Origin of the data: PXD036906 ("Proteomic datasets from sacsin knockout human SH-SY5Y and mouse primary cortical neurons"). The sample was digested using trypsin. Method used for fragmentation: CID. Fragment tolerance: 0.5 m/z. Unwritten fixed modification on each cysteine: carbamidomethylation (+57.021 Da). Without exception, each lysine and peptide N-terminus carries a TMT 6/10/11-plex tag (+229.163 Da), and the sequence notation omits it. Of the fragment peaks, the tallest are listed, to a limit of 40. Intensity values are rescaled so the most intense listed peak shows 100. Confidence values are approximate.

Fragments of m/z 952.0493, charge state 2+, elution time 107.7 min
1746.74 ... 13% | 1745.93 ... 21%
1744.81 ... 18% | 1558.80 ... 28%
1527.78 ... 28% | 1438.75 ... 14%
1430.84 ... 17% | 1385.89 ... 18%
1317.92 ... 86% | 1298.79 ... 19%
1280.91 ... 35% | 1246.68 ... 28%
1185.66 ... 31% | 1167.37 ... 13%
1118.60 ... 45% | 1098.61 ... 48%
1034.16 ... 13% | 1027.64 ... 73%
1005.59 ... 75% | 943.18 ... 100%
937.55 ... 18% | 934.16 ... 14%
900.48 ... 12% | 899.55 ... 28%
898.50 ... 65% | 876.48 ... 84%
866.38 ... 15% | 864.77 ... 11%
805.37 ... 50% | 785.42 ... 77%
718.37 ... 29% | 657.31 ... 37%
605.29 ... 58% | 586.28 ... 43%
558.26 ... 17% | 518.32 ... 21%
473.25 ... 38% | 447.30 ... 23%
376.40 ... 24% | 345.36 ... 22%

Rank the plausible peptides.
DQIAQLEASLSAAK, 99%

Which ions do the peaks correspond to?
b1 345.36, y1 376.40, y2 447.30, b2 473.25, y3 518.32, a3 558.26, b3 586.28, y4 605.29, b4 657.31, y5 718.37, b5 785.42, y6 805.37, y7 876.48, b6 898.50, b6 iso1 899.55, prec-H2O(2+) 943.18, y8 1005.59, b7 1027.64, b8 1098.61, y9 1118.60, b9 1185.66, y10 1246.68, b10 1298.79, y11 1317.92, b11 1385.89, y12 1430.84, b12-H2O 1438.75, b13 1527.78, y13 1558.80